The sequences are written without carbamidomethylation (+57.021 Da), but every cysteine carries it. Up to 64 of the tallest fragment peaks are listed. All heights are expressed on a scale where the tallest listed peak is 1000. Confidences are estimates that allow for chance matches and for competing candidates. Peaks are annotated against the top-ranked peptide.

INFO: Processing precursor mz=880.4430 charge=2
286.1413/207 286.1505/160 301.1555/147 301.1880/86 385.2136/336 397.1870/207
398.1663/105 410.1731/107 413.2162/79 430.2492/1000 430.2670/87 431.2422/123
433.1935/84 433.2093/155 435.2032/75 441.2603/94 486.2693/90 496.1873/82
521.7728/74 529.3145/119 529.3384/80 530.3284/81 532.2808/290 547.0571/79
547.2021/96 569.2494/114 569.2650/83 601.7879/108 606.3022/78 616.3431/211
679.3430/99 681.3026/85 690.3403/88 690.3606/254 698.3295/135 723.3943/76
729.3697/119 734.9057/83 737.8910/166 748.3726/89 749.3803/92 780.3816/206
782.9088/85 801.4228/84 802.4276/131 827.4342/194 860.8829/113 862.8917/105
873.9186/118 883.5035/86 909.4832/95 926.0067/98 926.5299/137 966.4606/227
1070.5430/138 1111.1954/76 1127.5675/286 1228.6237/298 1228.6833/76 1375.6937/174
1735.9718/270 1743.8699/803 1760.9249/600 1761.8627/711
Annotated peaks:
mz,ion
286.1413,b3
385.2136,b4
413.2162,y4-NH3
430.2492,y4
529.3145,y5
532.2808,b5
606.3022,y12-NH3++
616.3431,y6
679.3430,y13-H2O++
690.3403,b7
729.3697,b8-H2O
737.8910,y14++
802.4276,y7
1070.5430,y10
1127.5675,y11
1228.6237,y12
1375.6937,y13
Top hit: DAVVFTGGPNWSVPTGR
Probability correct: 99%
Mods: none; Molecular formula: C79H118N22O24; Theoretical neutral mass: 1758.8689 Da; Precursor error: +1.4 ppm; Explained intensity: 35%; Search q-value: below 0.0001

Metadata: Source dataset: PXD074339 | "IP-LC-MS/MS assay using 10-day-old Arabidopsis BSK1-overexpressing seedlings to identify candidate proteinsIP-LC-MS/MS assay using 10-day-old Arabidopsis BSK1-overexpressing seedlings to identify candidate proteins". Sampled organism(s): Arabidopsis thaliana. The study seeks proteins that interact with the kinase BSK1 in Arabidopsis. Conditions of this sample: material: seedlings; time: 10 days; extract: anti-GFP immunoprecipitation. Digestion: trypsin. Fragmentation: CID; instrument: timsTOF Pro.